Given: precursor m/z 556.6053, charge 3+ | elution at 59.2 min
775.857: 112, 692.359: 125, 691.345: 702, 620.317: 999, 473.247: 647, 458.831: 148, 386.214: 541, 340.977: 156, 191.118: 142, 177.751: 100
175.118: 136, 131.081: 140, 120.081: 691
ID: SAQDEVFSLAFSPNR 0.90
Elemental formula: C73H110N20O25 | Calculated mass: 1666.7951 Da | Matched intensity: 83% | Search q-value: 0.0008 | Source protein: Small ribosomal subunit protein RACK1 (ASC1, P38011) | Residues: 235-249 | Order not shown by the fragments: S1-L9, P13-N14
Interpreted peaks:
y5: 620.317
y6: 691.345
imm F: 120.081
y4: 473.247
y3: 386.214
a2: 131.081
y1: 175.118

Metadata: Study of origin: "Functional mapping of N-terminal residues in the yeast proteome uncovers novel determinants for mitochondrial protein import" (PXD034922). Taxon: Saccharomyces cerevisiae. Sample details: strain: BY4741; material: cells; genotype: NAT3-protein A tagged; treatment: bait Nat3p (NatB); extract: IgG affinity purification of translating ribosomes (sel-TRAP). Cleavage enzyme: trypsin. Tandem mass spectra were obtained on Q Exactive by means of HCD fragmentation.